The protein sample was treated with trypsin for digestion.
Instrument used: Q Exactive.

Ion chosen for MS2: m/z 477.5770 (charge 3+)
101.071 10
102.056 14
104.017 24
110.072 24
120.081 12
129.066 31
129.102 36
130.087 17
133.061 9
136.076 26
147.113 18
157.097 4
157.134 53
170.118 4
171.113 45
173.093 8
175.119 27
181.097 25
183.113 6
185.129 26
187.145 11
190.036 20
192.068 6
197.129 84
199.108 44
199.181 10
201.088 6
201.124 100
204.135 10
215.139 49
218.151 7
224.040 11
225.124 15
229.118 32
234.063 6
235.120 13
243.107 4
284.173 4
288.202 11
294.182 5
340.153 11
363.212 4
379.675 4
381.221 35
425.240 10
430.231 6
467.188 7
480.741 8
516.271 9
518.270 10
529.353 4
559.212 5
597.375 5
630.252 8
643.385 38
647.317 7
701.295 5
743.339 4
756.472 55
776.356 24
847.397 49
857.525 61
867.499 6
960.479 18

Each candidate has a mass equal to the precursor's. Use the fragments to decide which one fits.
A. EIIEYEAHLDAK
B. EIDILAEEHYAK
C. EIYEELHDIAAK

B

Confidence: very high
Ion assignments: 102.056 = a1; 110.072 = H immonium; 129.102 = y1-H2O; 130.087 = y1-NH3; 136.076 = Y immonium; 147.113 = y1; 201.124 = y2-NH3; 215.139 = a2; 218.151 = y2; 225.124 = b2-H2O; 340.153 = b3-H2O; 379.675 = y6-H2O²⁺; 467.188 = int. AEEH; 480.741 = y8²⁺; 518.270 = y4; 559.212 = int. EEHY; 647.317 = y5; 776.356 = y6; 847.397 = y7; 960.479 = y8